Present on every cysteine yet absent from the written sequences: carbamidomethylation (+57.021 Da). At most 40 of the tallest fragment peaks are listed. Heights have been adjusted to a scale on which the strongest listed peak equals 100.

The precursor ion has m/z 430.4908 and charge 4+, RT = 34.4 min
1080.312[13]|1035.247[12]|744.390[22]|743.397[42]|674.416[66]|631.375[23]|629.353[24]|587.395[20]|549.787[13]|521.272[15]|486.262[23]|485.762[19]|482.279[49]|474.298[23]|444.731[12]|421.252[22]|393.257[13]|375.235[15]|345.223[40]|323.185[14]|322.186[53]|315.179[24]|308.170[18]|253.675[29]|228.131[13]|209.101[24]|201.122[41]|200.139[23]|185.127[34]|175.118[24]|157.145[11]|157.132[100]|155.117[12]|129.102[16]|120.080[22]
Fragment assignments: immonium F (120.080), a2 (157.132), y1 (175.118), b2 (185.127), int. NL-CO (200.139), int. LS (201.122), int. AH (209.101), int. NL (228.131), int. AHV (308.170), y5++ (315.179), b3 (322.186), y3 (345.223), a4 (393.257), b4 (421.252), y4 (482.279), y8++ (485.762), y8++ M+1 (486.262), y10++ (549.787), y5 (629.353), y6 (743.397)
Rank 1: LAHVLSGANLNFHGLR (confident)
Modified residues: none
Theoretical neutral mass: 1717.9376 Da
Mass error: -2.0 ppm
Intensity explained: 67%
Bonds covered: 10 of 15
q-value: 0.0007
Order taken from the database: L1-A2, L5-S6, G7-A8, N9-L10, G14-L15

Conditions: The digest was prepared with trypsin. Instrument and fragmentation method: Orbitrap Exploris 480, HCD.